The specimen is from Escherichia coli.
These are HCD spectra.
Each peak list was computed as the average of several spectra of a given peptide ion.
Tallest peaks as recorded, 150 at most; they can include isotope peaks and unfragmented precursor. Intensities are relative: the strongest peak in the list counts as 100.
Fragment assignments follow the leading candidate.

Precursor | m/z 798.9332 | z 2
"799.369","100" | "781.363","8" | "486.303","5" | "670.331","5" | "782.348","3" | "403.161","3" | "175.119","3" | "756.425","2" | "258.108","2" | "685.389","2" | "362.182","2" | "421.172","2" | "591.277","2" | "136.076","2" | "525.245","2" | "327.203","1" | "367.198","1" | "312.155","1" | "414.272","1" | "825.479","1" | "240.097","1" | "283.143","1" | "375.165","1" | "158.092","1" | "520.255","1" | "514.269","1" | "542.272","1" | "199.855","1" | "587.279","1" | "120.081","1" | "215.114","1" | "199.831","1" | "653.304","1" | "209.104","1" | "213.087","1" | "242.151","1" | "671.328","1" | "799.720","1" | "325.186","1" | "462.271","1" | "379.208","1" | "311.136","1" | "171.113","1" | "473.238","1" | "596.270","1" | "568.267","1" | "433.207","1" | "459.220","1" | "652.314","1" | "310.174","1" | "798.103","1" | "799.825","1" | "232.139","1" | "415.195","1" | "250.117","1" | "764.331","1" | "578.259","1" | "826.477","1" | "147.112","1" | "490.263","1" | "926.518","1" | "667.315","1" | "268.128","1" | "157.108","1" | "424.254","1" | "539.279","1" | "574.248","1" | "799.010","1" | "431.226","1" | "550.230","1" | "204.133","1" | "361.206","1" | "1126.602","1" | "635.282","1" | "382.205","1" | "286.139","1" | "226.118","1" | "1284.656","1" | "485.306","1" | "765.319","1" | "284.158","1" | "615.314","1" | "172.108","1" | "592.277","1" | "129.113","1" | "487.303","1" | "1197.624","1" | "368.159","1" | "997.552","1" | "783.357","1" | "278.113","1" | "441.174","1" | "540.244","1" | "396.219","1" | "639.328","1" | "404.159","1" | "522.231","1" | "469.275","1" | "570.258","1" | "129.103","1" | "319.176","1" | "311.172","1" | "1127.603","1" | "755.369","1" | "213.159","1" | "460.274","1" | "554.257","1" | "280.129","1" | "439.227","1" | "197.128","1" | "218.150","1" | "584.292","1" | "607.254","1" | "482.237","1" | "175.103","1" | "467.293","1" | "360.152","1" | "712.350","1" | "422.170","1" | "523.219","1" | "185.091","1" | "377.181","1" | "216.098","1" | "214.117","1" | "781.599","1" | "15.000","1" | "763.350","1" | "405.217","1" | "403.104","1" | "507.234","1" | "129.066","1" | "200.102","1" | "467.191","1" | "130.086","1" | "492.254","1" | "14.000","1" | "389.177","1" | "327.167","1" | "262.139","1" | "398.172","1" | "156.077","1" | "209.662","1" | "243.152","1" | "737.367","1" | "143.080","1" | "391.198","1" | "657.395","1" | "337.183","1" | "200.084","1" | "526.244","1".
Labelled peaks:
129.103 → y1-H2O
130.086 → y1-NH3
147.112 → y1
171.113 → b2
218.150 → y2
242.151 → b3
243.152 → b3 13C
382.205 → b5-H2O
414.272 → y4
485.306 → y5
653.304 → b8-H2O
657.395 → y7
825.479 → y9
826.477 → y9 13C
926.518 → y10
997.552 → y11
1126.602 → y12
1127.603 → y12 13C
1197.624 → y13
1284.656 → y14
Best match: VAAASAEATPATAAPVAK
Probability: 0.90
Not ruled out: nothing close
Modifications: none
Calculated mass: 1595.8519 Da
Bond coverage: 13 of 17
Order not shown by the fragments: V1-A2, P10-A11, T12-A13, P15-V16